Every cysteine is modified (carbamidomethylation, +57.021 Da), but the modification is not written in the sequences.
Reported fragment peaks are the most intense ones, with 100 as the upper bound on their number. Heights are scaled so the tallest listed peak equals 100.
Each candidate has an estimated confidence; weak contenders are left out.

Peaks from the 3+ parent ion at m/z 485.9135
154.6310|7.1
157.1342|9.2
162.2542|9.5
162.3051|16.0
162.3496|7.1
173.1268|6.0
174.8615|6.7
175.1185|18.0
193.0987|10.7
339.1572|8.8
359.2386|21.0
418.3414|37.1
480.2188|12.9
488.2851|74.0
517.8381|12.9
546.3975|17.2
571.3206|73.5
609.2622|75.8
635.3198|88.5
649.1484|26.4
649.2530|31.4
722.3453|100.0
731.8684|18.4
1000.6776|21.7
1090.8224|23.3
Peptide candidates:
1. VDHGAEIVM(ox)EALR	99%
Modifications: oxidation on M9
Calculated mass: 1454.7188 Da
Explained intensity: 63%
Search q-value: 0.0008
Observed mass: 1454.719 Da
Fragment matches: 175.1185 = y1, 359.2386 = y3, 480.2188 = b5, 488.2851 = y4, 571.3206 = y5-CH4SO, 609.2622 = b6, 635.3198 = y5, 722.3453 = b7

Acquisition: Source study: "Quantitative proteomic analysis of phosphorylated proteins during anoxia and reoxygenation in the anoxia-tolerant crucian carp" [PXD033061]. Taxon: Carassius carassius. The protease here was trypsin. For these measurements the instrument was Q Exactive.